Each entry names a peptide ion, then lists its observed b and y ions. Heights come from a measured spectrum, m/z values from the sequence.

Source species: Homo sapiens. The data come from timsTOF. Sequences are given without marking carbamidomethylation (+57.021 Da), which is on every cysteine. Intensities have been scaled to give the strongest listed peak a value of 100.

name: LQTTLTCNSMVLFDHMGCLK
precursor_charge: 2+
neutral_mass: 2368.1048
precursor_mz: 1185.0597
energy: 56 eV
peak_mz: [242.150,343.198,444.245,477.249,557.329,658.377,745.348,860.375,932.451,1007.444,1120.528]
I: [49.2,43.4,47.5,72.9,55.8,45.1,28.7,49.2,47.5,100.0,36.1]
ann: ["b2","b3","b4","y4","b5","b6","y6","y7","b8","y8","y9"]

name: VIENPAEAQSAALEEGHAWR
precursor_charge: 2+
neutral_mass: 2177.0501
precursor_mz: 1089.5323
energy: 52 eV
peak_mz: [342.202,432.235,456.245,553.298,569.294,626.316,753.378,755.358,824.415,884.401,997.485,1068.522,1139.559,1181.580,1354.650]
I: [47.0,61.0,86.0,70.0,46.0,89.0,76.0,47.0,24.0,100.0,48.0,72.0,63.0,50.0,64.0]
ann: ["b3","y3","b4","b5","y4","y5","b7","y6","b8","y7","y8","y9","y10","b12","y12"]

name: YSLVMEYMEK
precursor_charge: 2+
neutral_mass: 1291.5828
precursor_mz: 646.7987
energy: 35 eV
peak_mz: [364.187,407.196,463.255,570.259,699.302,830.342,886.401,929.411,1042.495,1129.527]
I: [94.4,79.4,81.3,100.0,61.7,89.7,19.6,67.3,39.3,59.8]
ann: ["b3","y3","b4","y4","y5","y6","b7","y7","y8","y9"]